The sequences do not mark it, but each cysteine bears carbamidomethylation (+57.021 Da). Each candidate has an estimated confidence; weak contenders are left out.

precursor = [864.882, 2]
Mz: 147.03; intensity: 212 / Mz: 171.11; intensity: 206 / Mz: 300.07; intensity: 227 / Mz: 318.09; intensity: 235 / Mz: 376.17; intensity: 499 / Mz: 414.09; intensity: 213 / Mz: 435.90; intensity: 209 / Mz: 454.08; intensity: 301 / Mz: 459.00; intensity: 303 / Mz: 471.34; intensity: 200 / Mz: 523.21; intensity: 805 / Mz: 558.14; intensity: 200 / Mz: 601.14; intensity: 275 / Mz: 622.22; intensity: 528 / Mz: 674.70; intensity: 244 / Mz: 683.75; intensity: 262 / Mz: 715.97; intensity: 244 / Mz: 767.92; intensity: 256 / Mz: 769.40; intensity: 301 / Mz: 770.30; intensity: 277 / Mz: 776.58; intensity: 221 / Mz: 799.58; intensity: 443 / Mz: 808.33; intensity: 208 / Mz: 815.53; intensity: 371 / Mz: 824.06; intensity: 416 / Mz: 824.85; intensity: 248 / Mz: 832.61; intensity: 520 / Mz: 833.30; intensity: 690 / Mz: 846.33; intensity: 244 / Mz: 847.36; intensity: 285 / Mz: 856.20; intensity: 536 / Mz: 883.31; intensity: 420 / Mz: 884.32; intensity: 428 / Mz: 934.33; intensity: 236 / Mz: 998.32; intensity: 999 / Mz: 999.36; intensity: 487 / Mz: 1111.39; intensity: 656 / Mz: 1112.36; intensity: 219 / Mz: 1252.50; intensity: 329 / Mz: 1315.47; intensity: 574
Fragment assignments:
147.03 → y1
376.17 → y3
523.21 → y4
622.22 → y5
769.40 → y6
883.31 → y7
998.32 → y8
1111.39 → y9
1315.47 → y11
808.33 → y14(2+)
171.11 → b2
300.07 → b3
414.09 → b4
471.34 → b5
846.33 → b8
454.08 → b5-17
601.14 → b6-17
856.20 → prec-18(2+)
999.36 → y8+i
1112.36 → y9+i
Shortlist:
  IGENGM(ox)LDNFVM(ox)NDK (secure, 99%)
Modifications: oxidation on M6 and oxidation on M12
Chemical formula: C71H113N19O27S2
Explained intensity: 56%
Bonds covered: 13 of 14
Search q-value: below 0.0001
Protein: (R)-2-hydroxyglutaryl-CoA dehydratase activator (hgdC, D6GTN4)
Species: Filifactor alocis
Precursor neutral mass: 1727.749 Da
Residues whose order the peaks leave open: N13-D14

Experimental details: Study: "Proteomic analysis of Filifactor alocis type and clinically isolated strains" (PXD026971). Sample organism: Filifactor alocis. Plate-grown cells (FAA, anaerobic, 3 days) suspended in PBS, digested with PreOmics iST kit; nano-LC C18 (EASY-Spray) 110 min gradient, Orbitrap Fusion DDA, HCD ion trap MS/MS; pooled reference sample for Progenesis label-free quantification. Conditions of this sample: material: cells; medium: fastidious anaerobe agar; time: 3 days; extract: tryptic digest (PreOmics iST). Enzyme: trypsin. Mass spectrometer: Orbitrap Fusion. Fragmentation method: HCD. Fragments were measured at unit resolution, so match them within 0.5 m/z.